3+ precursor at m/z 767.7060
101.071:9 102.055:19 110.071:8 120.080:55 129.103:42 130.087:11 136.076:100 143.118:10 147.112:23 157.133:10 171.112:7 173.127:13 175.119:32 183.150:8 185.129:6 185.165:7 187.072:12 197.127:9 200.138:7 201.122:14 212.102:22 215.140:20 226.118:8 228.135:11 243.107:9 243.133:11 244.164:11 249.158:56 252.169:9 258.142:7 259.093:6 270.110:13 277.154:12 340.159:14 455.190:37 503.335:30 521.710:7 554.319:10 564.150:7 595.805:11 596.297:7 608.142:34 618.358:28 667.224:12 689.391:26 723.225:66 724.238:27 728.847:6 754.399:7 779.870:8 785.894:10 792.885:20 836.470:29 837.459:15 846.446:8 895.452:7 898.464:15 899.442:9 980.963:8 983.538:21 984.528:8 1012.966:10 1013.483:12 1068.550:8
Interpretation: LYPNQDPTM(ox)NQFFAN(deam)SLKR
Confidence in the match: 0.85
Runners-up: another sequence or form (0.15)
PTMs: oxidation on M9 and deamidation on N15
Molecular formula: C102H153N27O32S
Calculated mass: 2300.0896 Da
Share of listed intensity explained: 43%
Backbone bonds with an ion: 8 of 18
Precursor neutral mass: 2300.096 Da
Order not shown by the fragments: L1-Y2, P3-D6, P7-Q11, S16-K18
Labelled peaks:
101.071 9 Q immonium
102.055 19 n/a
110.071 8 n/a
120.080 55 F immonium
129.103 42 n/a
130.087 11 n/a
136.076 100 Y immonium
143.118 10 n/a
147.112 23 n/a
157.133 10 n/a
171.112 7 n/a
173.127 13 n/a
175.119 32 y1
183.150 8 n/a
185.129 6 n/a
185.165 7 n/a
187.072 12 n/a
197.127 9 n/a
200.138 7 y3-NH3++
201.122 14 n/a
212.102 22 n/a
215.140 20 n/a
226.118 8 n/a
228.135 11 n/a
243.107 9 n/a
243.133 11 n/a
244.164 11 n/a
249.158 56 a2
252.169 9 y4++
258.142 7 n/a
259.093 6 n/a
270.110 13 n/a
277.154 12 b2
340.159 14 n/a
455.190 37 internal-PNQD
503.335 30 y4
521.710 7 n/a
554.319 10 n/a
564.150 7 n/a
595.805 11 n/a
596.297 7 n/a
608.142 34 n/a
618.358 28 y5
667.224 12 n/a
689.391 26 y6
723.225 66 n/a
724.238 27 n/a
728.847 6 y12-NH3++
754.399 7 n/a
779.870 8 n/a
785.894 10 y13++
792.885 20 n/a
836.470 29 y7
837.459 15 n/a
846.446 8 n/a
895.452 7 n/a
898.464 15 n/a
899.442 9 n/a
980.963 8 n/a
983.538 21 y8
984.528 8 n/a
1012.966 10 y17++
1013.483 12 n/a
1068.550 8 n/a

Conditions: The specimen is from Arabidopsis thaliana. Conditions of this sample: strain: Col-0; material: seedling nuclei; time: 15-day-old seedlings; medium: MS medium with 1% sucrose; extract: nuclear protein extract. The enzyme used for digestion was trypsin. Data acquired on Q Exactive Plus.